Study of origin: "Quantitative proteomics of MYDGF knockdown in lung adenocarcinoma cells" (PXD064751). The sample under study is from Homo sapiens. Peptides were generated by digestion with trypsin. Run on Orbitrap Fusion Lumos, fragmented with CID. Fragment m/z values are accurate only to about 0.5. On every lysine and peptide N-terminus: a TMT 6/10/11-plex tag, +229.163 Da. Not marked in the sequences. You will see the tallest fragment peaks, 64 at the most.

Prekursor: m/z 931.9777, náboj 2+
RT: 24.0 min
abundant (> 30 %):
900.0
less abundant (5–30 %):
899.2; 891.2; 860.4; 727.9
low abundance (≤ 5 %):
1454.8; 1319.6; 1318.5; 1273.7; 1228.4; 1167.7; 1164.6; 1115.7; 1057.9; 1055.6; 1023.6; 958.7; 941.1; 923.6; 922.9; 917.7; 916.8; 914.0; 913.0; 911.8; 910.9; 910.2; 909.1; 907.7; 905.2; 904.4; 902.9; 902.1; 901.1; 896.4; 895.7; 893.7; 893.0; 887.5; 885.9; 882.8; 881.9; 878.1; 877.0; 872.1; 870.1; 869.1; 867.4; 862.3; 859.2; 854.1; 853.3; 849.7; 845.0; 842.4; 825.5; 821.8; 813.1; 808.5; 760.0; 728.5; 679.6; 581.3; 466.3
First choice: DM[Oxidation]GFTEEEFKR
Certainty: 90%
Could also be: -
Formula: C76[13C]8H129N17[15N]2O26S
Monoisotopic mass: 1861.9286 Da
Precursor error: +6.6 ppm
Explained intensity: 3%
Bond coverage: 1 of 10
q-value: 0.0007
Protein: Adenosine deaminase (ADA, P00813)
Position in protein: 314-324
Protein's organism: Homo sapiens
Measured neutral mass: 1861.941 Da
Residues whose order the peaks leave open: M2-R11
Peak identities:
y10 2+	760.0
precursor-H2O 2+	922.9